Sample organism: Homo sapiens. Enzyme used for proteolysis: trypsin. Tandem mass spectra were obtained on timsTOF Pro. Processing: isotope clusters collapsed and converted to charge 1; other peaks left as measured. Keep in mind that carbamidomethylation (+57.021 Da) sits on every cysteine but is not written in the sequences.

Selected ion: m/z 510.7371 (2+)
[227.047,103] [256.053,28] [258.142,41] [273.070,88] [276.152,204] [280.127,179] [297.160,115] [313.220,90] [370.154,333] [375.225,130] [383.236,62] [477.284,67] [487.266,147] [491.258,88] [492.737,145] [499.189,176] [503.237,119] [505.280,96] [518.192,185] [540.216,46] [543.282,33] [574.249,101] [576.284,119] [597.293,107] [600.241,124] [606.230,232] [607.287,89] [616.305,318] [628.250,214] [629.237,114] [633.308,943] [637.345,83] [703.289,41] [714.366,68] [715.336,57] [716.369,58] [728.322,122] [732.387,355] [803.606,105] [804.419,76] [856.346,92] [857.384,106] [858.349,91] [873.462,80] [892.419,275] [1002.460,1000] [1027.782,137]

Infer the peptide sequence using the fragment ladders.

Precursor m/z 510.7371, charge 2+, neutral mass 1019.460 Da.

y ions in order from the C-terminus, measured from water plus a proton (19.018):
y2 276.152: +257.134 = perhaps A + W, or E + K, or R + T (order unknown)
y3 375.225: +99.073 = V
y5 633.308: +258.083 = tentatively E + E
y6 732.387: +99.079 = V
y7 892.419: +160.032 = C(+57.02)
Subtract the last y ion from the whole peptide (MH+): 128.05 = Q

That gives QCV(258.083 Da)V(257.134 Da); these steps do not settle the rest.

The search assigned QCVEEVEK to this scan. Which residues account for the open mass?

258.083: EE, 258.085 by calculation
257.134: EK, 257.138 by calculation
Total: 1019.459 Da calculated, 1019.460 Da from the precursor.

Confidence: 0.98
Fragment matches: 633.308 y(5); 732.387 y(6); 370.154 b(3)-H2O; 892.419 y(7); 628.250 b(5)-H2O; 276.152 y(2); 518.192 int. CVEE; 499.189 b(4)-H2O; 375.225 y(3); 856.346 b(7)-H2O; 714.366 y(6)-H2O; 258.142 y(2)-H2O